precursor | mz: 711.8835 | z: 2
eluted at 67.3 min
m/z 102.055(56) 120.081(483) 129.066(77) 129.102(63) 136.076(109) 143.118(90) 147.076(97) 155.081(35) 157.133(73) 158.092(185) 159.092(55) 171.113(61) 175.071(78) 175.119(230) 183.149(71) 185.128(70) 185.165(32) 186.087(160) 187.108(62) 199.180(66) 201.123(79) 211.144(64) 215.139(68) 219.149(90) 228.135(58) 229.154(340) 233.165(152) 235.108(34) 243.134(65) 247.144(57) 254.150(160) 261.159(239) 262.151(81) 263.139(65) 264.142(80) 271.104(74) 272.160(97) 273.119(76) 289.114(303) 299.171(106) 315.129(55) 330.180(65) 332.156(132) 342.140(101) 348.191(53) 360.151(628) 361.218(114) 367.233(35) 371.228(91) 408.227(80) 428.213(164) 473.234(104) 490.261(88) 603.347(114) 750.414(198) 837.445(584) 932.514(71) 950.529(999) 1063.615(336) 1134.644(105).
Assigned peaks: y1+ +R at 175.119, y2+ +S at 262.151, y3+ +V at 361.218, y4+ +E at 490.261, y5+ +L at 603.347, y6+ +F at 750.414, y7+ +S at 837.445, y8+ +L at 950.529, y9+ +I at 1063.615, y10+ +A at 1134.644, b2+ +SS at 175.071, b3+ +N at 289.114, b4+ +A at 360.151, b5+ +I at 473.234, y1-NH3+ at 158.092, y8-H2O+ at 932.514, b3-H2O+ at 271.104, b4-H2O+ at 342.140, a2+ at 147.076, a4+ at 332.156, int AI-CO at 157.133, int AI at 185.128, int NA at 186.087, int VS at 187.108, int LS at 201.123, int LE-CO at 215.139, int FL-CO at 233.165, int SF at 235.108, int LE at 243.134, int FL at 261.159, int SNA at 273.119, int NAI at 299.171, int LSF-H2O at 330.180, int LSF at 348.191, imm E at 102.055, imm F at 120.081
Likeliest peptide: SSNAILSFLEVSR, 0.99
Molecular formula: C62H103N17O21
Theoretical neutral mass: 1421.7514 Da
Cleavages seen: 11 of 12

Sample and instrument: Sampled organism(s): Synechococcus elongatus PCC 7942 = FACHB-805. Conditions of this sample: strain: PCC 7942; material: isolated thylakoid membranes; genotype: wild type; medium: BG11; treatment: growth light (40 µmol photons m-2 s-1); time: 14 days. Digestion was done with trypsin. The mass spectrometer used for acquisition was Q Exactive.